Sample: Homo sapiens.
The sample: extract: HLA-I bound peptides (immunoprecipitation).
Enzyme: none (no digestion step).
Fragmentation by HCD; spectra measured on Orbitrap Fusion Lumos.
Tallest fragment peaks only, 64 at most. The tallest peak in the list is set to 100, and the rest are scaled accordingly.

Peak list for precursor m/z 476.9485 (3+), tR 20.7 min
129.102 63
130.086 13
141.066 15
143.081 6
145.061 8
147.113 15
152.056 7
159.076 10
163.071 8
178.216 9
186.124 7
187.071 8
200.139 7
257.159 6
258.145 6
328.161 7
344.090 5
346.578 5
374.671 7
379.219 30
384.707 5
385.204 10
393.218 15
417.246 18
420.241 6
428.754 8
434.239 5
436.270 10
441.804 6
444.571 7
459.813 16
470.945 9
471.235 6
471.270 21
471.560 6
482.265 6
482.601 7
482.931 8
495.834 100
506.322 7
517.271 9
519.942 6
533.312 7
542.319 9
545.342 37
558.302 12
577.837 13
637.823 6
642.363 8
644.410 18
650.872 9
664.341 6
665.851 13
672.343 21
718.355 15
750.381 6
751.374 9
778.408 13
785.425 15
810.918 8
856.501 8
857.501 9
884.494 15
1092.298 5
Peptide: KRASDNLVKAAQK
ID confidence: almost certain
Chemical formula: C60H109N21O19; Calculated monoisotopic mass: 1427.8209 Da; Error: +2.0 ppm; Share of listed intensity explained: 47%; Cleavages seen: 9 of 12; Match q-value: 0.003; From protein: Talin-1 (TLN1, Q9Y490); Observed mass: 1427.824 Da
Explained peaks:
mz,ion
129.102,y1-H2O+
545.342,y5+
672.343,b6+
471.270,prec-NH3+++
417.246,y4+
644.410,y6+
785.425,b7+
884.494,b8+
393.218,b7++
147.113,y1+
130.086,y1-NH3+
577.837,b11++
558.302,b5+
436.270,y8++
542.319,b10++
650.872,y12++
470.945,prec-H2O+++
857.501,a8+ iso1
856.501,a8+
642.363,y12-NH3++
328.161,b6-NH3++
533.312,b10-H2O++
258.145,y2-NH3+
257.159,y2-H2O+
384.707,b7-NH3++
434.239,b8-NH3++